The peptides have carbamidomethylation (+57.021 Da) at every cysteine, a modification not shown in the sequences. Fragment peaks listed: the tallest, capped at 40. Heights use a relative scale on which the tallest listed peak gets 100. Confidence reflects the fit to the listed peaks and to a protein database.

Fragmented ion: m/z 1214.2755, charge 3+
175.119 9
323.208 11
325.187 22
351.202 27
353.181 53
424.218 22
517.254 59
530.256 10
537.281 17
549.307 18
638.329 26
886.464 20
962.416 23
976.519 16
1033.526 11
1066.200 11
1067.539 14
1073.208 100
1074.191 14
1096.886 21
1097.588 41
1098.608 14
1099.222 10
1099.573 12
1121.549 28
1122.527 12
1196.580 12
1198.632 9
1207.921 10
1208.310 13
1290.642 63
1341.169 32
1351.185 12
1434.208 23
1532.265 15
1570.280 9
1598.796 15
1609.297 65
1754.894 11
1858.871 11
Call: VN(-17.03)GVAPGPVWTPIQPASKPAEMIQNLGCEVPMNR (confidence 35%)
Precursor neutral mass: 3639.805 Da
Identified fragments: 175.12 is y(1) +R, 517.25 is y(4) +PMN, 962.42 is y(8), 1858.87 is y(16), 1121.55 is y(20)^2, 1290.64 is y(23)^2 +PIQ, 1341.17 is y(24)^2 +T, 1434.21 is y(25)^2 +W, 1532.27 is y(27)^2 +PV, 1609.30 is y(29)^2 +PG, 353.18 is b(4), 424.22 is b(5) +A, 325.19 is a(4), 351.20 is int PGPV, 537.28 is int PGPVW, 638.33 is int PGPVWT

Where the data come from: Metaproteomic survey of 17 fermented foods, each analysed in triplicate, to measure how much microbial protein contributes to the food proteome. This subset holds three tempeh runs. The enzyme used for digestion was trypsin. Precursors were fragmented using HCD; instrument: Orbitrap Exploris 480.